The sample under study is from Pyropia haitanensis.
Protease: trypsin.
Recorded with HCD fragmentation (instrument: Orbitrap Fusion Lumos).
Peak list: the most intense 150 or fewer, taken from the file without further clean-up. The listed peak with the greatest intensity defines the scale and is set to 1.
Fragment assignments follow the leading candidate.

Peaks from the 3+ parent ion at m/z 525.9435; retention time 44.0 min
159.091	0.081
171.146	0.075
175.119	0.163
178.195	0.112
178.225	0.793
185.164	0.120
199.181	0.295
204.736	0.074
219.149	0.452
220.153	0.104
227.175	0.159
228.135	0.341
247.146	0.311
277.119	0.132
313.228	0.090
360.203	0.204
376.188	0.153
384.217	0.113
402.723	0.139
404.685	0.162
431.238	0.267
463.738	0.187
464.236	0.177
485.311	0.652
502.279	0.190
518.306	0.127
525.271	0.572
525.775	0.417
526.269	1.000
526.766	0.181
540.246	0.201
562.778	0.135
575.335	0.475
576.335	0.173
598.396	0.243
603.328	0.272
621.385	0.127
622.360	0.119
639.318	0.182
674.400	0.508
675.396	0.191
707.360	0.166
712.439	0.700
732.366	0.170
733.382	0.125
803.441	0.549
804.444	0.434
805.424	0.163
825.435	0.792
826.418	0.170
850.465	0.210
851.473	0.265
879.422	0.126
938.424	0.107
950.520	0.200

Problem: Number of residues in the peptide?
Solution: 16 residues long.

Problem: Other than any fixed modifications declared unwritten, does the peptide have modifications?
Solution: No modification to report.

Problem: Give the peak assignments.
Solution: 175.12 y1+ +R | 360.20 y4+ +GGA | 431.24 y5+ +A | 502.28 y6+ +A | 603.33 y7+ +T | 732.37 y8+ +E | 879.42 y9+ +F | 227.18 b2+ +LL | 199.18 a2+

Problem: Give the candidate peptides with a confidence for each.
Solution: LLEAAQAFETAAGGAR [confident]
Apparently also in the isolation window: VFEVGPVFR, 2+, precursor 525.29. Ions: 247.15 b2+ | 376.19 b3+ | 575.34 y5+ | 674.40 y6+ | 803.44 y7+